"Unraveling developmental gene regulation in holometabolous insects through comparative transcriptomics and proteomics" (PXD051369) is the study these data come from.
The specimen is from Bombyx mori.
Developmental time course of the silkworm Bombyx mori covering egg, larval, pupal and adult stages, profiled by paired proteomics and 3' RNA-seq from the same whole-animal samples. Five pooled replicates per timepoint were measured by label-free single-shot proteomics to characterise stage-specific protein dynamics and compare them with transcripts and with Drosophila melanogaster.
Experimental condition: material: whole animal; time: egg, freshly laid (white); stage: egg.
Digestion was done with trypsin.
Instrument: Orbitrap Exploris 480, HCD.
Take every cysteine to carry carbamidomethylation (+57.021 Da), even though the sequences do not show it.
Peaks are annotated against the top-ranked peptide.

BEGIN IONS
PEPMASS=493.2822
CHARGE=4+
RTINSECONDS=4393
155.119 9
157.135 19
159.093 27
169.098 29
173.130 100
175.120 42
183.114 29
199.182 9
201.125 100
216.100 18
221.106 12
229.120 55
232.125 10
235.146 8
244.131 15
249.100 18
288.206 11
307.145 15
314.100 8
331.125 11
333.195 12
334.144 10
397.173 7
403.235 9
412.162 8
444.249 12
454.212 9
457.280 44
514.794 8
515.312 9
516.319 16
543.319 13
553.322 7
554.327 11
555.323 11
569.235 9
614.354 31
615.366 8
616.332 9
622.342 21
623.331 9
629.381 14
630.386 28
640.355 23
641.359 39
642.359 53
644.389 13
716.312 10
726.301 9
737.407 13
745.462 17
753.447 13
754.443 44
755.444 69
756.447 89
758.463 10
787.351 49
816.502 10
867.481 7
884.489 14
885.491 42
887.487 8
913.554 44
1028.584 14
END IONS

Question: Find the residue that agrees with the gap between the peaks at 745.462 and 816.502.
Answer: That is a gap of 71.040, so it matches alanine (A) (residue mass 71.037).

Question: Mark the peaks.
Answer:
175.120,y1
403.235,y3
516.319,y4
745.462,y6
816.502,y7
913.554,y8
457.280,y8^2
1028.584,y9
514.794,y9^2
622.342,y11^2
244.131,b2
444.249,b4
543.319,b5
614.354,b6
331.125,internal SQD

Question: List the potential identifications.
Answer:
1) KDSLVAISQDPATKIVER [very high, 99%]

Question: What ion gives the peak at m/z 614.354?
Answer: The m/z 614.354 peak is b6, meaning the first 6 residues (KDSLVA), charge 1+.

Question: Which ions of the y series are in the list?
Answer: y1, y3, y4, y6, y7, y8, y9 and y11.

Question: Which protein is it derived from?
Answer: Vitellogenin (VG, Q27309), residues 1058 to 1075 (other genes whose proteins hold it: 1).